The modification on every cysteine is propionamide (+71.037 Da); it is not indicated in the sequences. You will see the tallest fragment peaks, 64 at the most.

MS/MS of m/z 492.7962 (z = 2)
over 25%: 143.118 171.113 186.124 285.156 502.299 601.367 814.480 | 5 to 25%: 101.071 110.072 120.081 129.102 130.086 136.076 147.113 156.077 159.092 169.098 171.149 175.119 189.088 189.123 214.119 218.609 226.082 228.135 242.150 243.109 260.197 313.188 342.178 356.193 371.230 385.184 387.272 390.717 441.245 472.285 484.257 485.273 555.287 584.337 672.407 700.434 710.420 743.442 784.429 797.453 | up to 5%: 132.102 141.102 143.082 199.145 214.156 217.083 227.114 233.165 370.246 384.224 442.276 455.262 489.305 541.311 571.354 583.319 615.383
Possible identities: {"GLNVVNQIK": 0.99}
Modifications: none | Theoretical neutral mass: 983.5764 Da | Mass error: +1.5 ppm | Explained intensity: 70% | Bond coverage: 6 of 8 | Observed mass: 983.578 Da | Order not shown by the fragments: G1-L2, N6-Q7
Fragment ions: 101.071 [Imm-Q], 129.102 [y1-H2O], 130.086 [y1-NH3], 143.118 [a2], 147.113 [y1], 171.113 [b2], 171.149 [VV-CO internal], 186.124 [NV-CO internal], 199.145 [VV internal], 214.119 [NV internal], 214.156 [QI-CO internal], 228.135 [LN internal], 242.150 [QI internal], 243.109 [NQ internal], 260.197 [y2], 285.156 [b3], 313.188 [NVV internal], 342.178 [VNQ internal], 356.193 [NQI internal], 370.246 [y3-H2O], 371.230 [y3-NH3], 384.224 [b4], 441.245 [VVNQ internal], 455.262 [VNQI internal], 485.273 [y4-NH3], 502.299 [y4], 584.337 [y5-NH3], 601.367 [y5], 700.434 [y6], 797.453 [y7-NH3], 814.480 [y7]

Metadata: Proteins were digested with trypsin. Acquisition was done on Q Exactive.